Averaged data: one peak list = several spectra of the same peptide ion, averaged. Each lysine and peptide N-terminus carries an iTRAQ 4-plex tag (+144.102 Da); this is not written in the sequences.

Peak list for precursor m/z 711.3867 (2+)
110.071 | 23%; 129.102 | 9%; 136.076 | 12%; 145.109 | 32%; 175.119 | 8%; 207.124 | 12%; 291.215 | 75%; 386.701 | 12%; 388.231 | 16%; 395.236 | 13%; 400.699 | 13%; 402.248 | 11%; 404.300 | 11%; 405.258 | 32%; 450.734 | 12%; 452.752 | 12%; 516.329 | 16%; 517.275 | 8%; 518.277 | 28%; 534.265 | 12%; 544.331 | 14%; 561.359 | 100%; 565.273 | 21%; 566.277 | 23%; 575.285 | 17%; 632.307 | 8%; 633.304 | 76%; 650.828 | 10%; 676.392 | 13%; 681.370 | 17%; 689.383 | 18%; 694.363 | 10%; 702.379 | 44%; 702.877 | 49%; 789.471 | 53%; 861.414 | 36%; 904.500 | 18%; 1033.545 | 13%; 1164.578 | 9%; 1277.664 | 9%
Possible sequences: {"LMEDLDRNK": "almost certain"}
Backbone bonds with an ion: 8 of 8
Matched peaks: 291.22 [y1]; 405.26 [y2]; 561.36 [y3]; 676.39 [y4]; 789.47 [y5]; 395.24 [y5^2]; 904.50 [y6]; 452.75 [y6^2]; 1033.55 [y7]; 517.28 [y7^2]; 1164.58 [y8]; 518.28 [b3]; 633.30 [b4]; 861.41 [b6]; 566.28 [b8^2]; 388.23 [y2-17]; 544.33 [y3-17]; 702.38 [precursor-18^2]; 702.88 [precursor-17^2]; 145.11 [intact tag]

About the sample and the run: The sample was taken from Plasmodium falciparum. Peptides were fragmented with HCD.